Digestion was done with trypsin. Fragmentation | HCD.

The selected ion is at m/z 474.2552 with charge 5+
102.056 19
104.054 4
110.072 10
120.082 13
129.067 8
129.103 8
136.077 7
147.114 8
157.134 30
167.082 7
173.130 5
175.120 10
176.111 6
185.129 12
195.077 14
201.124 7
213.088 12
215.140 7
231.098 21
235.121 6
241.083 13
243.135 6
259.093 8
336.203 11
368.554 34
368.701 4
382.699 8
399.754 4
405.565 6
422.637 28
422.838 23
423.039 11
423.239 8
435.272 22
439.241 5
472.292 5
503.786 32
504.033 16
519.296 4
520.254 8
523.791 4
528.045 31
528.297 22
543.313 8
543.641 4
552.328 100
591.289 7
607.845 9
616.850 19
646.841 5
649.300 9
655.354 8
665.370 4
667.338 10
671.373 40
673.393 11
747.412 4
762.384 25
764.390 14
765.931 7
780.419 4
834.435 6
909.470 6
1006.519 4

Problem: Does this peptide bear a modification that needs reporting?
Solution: No.

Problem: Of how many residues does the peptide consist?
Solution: Its length is 22 residues.

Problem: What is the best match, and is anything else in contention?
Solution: EEPPRMPGGALEPHAGLRPLSR
How sure: 99%

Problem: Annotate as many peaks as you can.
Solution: 552.328 -> y10 2+, 671.373 -> y19 3+, 368.554 -> y10 3+, 157.134 -> AL-CO internal, 422.637 -> y20 5+, 422.838 -> y20 5+ M+1, 435.272 -> y8 2+, 231.098 -> a2, 616.850 -> y11 2+, 102.056 -> a1, 241.083 -> b2-H2O, 185.129 -> AL internal, 673.393 -> y12 2+, 423.039 -> y20 5+ M+2, 336.203 -> y9 3+, 175.120 -> y1, 110.072 -> imm. H, 607.845 -> y11-H2O 2+, 129.067 -> GA internal, 423.239 -> y20 5+ M+3, 543.313 -> y16 3+, 259.093 -> b2, 591.289 -> b5-H2O, 201.124 -> LS internal, 765.931 -> y15 2+, 215.140 -> LE-CO internal, 235.121 -> PH internal, 243.135 -> LE internal, 173.130 -> LS-CO internal, 472.292 -> y4, 399.754 -> y7 2+, 104.054 -> imm. M